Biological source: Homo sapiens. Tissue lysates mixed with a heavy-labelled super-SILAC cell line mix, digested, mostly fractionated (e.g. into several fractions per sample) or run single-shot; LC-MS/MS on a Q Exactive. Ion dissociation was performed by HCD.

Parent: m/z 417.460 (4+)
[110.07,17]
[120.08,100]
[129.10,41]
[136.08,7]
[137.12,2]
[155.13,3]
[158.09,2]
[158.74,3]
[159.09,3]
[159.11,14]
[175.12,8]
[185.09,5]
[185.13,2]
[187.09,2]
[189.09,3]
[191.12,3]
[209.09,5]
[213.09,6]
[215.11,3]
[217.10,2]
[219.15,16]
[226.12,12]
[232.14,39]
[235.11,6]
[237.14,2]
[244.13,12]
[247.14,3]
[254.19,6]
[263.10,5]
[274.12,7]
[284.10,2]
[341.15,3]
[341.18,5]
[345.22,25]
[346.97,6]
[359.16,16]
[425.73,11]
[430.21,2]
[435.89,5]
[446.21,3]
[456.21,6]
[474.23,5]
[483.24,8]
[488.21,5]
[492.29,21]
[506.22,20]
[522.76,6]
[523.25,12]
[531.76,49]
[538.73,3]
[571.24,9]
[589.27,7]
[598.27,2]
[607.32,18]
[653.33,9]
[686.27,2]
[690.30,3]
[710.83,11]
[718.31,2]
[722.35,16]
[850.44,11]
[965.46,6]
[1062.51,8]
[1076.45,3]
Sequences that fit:
#1 VFDKDPDKDDFLGR (prob. 0.99)
Mods: none | Molecular formula: C74H111N19O25 | Backbone bonds with an ion: 13 of 13 | Protein's organism: Homo sapiens | Observed mass: 1665.811 Da
Fragment assignments: {"y(1)": 175.12, "y(2)": 232.14, "y(3)": 345.22, "y(4)": 492.29, "y(5)": 607.32, "y(6)": 722.35, "y(7)": 850.44, "y(7)^2": 425.73, "y(8)": 965.46, "y(8)^2": 483.24, "y(9)^2": 531.76, "y(10)^2": 589.27, "y(11)^2": 653.33, "y(11)^3": 435.89, "y(12)^2": 710.83, "y(12)^3": 474.23, "y(13)^3": 523.25, "b(2)": 247.14, "y(1)-17": 158.09, "y(2)-17": 215.11, "y(9)-18^2": 522.76, "a(2)": 219.15, "int. DP-28": 185.09, "int. DP": 213.09, "int. FD-28": 235.11, "int. DK": 244.13, "int. FD": 263.10, "int. KDP": 341.18, "int. DKD": 359.16, "int. DKDP": 456.21, "int. FDKD": 506.22, "int. PDKDD": 571.24, "int. PDKDDF": 718.31, "immonium F": 120.08}